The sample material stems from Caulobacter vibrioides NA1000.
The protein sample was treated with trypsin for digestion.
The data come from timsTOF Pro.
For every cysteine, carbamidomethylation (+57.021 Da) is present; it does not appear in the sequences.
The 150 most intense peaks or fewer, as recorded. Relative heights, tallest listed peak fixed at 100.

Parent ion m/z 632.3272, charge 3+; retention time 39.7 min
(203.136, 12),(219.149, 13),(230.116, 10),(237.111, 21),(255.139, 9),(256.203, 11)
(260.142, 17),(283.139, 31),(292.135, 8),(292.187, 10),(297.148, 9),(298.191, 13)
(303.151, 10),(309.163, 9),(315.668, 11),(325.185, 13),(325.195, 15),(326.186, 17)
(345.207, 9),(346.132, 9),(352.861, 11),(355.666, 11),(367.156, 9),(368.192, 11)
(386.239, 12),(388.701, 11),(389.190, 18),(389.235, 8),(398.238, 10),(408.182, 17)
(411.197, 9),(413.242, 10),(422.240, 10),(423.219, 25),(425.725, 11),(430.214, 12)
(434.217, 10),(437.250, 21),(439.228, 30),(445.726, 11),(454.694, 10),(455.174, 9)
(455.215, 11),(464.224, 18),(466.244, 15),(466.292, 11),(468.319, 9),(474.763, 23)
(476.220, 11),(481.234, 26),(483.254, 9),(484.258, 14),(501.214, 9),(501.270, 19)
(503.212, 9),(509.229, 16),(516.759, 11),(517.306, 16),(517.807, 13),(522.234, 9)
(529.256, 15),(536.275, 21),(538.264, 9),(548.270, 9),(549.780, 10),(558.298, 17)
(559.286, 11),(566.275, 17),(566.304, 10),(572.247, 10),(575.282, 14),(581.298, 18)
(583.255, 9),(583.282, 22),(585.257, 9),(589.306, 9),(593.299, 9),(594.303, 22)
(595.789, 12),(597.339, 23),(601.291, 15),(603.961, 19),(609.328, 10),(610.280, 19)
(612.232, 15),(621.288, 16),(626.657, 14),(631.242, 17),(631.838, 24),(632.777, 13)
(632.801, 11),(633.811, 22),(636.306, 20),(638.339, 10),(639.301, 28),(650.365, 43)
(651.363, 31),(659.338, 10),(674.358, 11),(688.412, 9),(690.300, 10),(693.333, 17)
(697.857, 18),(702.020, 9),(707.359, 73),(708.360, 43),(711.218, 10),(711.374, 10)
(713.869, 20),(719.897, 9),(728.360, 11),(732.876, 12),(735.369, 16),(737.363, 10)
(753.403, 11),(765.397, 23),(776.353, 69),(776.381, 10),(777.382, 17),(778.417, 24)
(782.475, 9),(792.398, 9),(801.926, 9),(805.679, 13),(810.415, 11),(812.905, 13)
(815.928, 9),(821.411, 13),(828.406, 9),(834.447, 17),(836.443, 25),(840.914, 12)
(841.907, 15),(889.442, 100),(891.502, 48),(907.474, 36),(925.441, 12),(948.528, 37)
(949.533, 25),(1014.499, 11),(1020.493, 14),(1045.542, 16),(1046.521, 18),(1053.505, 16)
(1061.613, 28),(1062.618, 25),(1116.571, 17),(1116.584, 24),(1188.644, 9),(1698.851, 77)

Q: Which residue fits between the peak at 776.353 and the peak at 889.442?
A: The match is leucine or isoleucine (L/I): gap 113.089, residue mass 113.084.

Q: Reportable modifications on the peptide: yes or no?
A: No modifications to list.

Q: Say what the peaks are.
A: y3 423.22, y5 639.30, y6 776.35, y7 889.44, y9 1045.54, y10 1116.57, y11++ 594.30, y14++ 735.37, y16++ 821.41, y17 1698.85, b4 325.19, b6 483.25, b11 907.47, b17++ 810.42, y5-H2O 621.29, y10-H2O++ 549.78, y13-H2O++ 697.86, y15-NH3++ 777.38, y16-NH3++ 812.91, y17-H2O++ 840.91, b16-NH3++ 728.36, parent-NH3+++ 626.66, int. GAT 230.12, int. GPQ 283.14, int. PQAA 368.19

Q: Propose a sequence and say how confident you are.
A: PVGATGPQAAGVIHTDFEK
Confidence in the match: very high, 99%

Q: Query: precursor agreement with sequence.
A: Against the calculated m/z of 632.3268, the error is +0.7 ppm.